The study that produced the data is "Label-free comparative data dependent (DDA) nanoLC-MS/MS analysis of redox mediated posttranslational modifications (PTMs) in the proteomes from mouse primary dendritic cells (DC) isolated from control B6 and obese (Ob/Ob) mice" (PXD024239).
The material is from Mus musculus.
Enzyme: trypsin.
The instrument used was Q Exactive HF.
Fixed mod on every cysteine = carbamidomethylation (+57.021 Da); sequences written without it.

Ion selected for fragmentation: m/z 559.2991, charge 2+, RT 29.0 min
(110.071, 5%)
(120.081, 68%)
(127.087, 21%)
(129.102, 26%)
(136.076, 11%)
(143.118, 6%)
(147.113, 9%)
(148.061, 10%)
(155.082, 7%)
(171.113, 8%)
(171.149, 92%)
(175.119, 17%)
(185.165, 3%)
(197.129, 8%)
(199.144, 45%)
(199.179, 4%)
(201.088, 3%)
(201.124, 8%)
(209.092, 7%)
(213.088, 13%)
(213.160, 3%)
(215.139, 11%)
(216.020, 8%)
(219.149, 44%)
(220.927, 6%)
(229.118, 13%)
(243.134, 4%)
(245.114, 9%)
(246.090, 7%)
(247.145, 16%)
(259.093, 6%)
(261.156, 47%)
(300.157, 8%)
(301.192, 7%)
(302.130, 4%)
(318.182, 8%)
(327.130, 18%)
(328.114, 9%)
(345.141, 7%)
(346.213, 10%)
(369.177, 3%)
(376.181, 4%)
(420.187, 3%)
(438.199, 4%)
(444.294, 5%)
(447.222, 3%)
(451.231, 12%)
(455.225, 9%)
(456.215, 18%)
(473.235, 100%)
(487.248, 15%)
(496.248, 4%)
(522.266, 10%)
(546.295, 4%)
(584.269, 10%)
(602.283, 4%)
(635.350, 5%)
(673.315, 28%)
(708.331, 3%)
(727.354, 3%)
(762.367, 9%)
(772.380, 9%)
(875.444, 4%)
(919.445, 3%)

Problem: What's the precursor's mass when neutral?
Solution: 1116.584 Da = 2 × (m/z − 1.00728).

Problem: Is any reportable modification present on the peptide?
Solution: No modification to report.

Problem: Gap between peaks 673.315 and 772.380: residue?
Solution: The two peaks differ by 99.065; this matches valine (V), residue mass 99.068.

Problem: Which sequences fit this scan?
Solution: VVFVAEPDNK
Assignment confidence: very strong, 99%

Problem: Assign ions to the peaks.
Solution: 147.113 = y1, 261.156 = y2, 376.181 = y3, 473.235 = y4, 602.283 = y5, 673.315 = y6, 772.380 = y7, 919.445 = y8, 199.144 = b2, 346.213 = b3, 129.102 = y1-H2O, 455.225 = y4-H2O, 456.215 = y4-NH3, 584.269 = y5-H2O, 451.231 = y8-H2O 2+, 171.149 = a2, 143.118 = int VA-CO, 171.113 = int VA, 201.088 = int AE, 213.088 = int PD, 219.149 = int VF-CO, 247.145 = int VF, 300.157 = int VAE, 318.182 = int FVA, 327.130 = int PDN, 447.222 = int FVAE, 120.081 = imm. F

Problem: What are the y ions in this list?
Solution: y1, y2, y3, y4, y5, y6, y7 and y8.

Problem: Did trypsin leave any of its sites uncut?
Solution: None.

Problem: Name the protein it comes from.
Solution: Dolichyl-diphosphooligosaccharide--protein glycosyltransferase subunit 2 (Rpn2, Q9DBG6), residues 447 to 456.

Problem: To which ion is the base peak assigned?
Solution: That peak, m/z 473.235, is y4: the last 4 residues (PDNK), charge 1+.